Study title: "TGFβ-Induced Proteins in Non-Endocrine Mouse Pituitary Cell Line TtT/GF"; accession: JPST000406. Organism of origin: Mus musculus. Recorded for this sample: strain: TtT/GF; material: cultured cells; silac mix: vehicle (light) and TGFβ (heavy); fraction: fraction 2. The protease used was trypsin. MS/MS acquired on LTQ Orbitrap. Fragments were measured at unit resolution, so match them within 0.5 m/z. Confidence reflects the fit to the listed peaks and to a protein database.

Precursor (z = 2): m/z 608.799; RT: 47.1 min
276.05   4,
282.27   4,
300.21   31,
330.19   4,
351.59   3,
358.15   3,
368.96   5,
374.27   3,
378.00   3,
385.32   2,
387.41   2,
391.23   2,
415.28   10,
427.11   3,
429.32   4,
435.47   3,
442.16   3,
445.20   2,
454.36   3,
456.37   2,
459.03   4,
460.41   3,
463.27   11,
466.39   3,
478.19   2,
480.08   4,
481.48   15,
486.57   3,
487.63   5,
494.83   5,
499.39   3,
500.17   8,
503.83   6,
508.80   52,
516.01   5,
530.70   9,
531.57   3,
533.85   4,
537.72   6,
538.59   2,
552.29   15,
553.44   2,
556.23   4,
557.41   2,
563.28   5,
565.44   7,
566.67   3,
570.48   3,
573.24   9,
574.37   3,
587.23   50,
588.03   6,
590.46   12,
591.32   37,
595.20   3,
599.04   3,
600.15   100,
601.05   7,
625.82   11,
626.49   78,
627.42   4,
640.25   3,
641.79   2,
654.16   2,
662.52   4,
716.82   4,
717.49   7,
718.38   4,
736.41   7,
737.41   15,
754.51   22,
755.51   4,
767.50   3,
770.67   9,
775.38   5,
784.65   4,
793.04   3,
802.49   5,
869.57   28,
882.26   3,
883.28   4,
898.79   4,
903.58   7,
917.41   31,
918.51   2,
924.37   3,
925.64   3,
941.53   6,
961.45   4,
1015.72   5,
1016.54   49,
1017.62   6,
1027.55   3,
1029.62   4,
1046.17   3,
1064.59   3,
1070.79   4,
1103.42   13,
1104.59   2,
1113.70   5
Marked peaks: 600.15 = precursor-H2O++ | 626.49 = y(5) | 508.80 = y(8)++ | 1016.54 = y(8) | 591.32 = b(5) | 917.41 = b(8) | 300.21 = y(2) | 869.57 = y(7) | 754.51 = y(6) | 737.41 = y(6)-NH3 | 552.29 = y(9)++ | 1103.42 = y(9) | 463.27 = b(4) | 415.28 = y(3) | 573.24 = b(5)-H2O | 736.41 = y(6)-H2O | 1017.62 = y(8) M+1 | 802.49 = b(7) | 282.27 = y(2)-H2O | 330.19 = b(3)-H2O | 627.42 = y(5) M+1 | 755.51 = y(6) M+1 | 1064.59 = b(9) | 445.20 = b(4)-H2O | 1104.59 = y(9) M+1 | 918.51 = b(8) M+1
ID: LSFDQPNDFK[Label:13C(6)]
Assignment confidence: high
Modifications: a heavy SILAC label on K10
Monoisotopic mass: 1215.5867 Da
Intensity explained: 60%
Backbone bonds with an ion: 8 of 9
Protein match: Basement membrane-specific heparan sulfate proteoglycan core protein (Hspg2, Q05793)
Location: 542-551
Taxon: Mus musculus
Measured neutral mass: 1215.583 Da